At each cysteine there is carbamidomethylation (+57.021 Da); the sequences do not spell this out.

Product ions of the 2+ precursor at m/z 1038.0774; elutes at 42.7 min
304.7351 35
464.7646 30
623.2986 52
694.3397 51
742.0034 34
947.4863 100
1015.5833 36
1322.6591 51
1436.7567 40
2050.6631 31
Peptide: LVLTNVIDFLPGVAPYESK, high, 90%
Modifications: none
Intensity explained: 63%
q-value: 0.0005
Source protein: Aha1 domain protein (MXAN_2836, Q1D8H6)
Location: 94-112
Measured neutral mass: 2074.140 Da
Order not shown by the fragments: L1-I7, D8-F9, P11-V13, P15-K19
Fragment assignments:
304.7351 35 none
464.7646 30 none
623.2986 52 y5
694.3397 51 y6
742.0034 34 none
947.4863 100 y9
1015.5833 36 b9
1322.6591 51 y12
1436.7567 40 none
2050.6631 31 none

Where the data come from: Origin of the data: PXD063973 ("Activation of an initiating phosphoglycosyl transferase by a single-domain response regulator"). Source organism: Myxococcus xanthus DK 1622. Peptides were produced with trypsin as the protease. These are HCD spectra acquired on Orbitrap Exploris 480.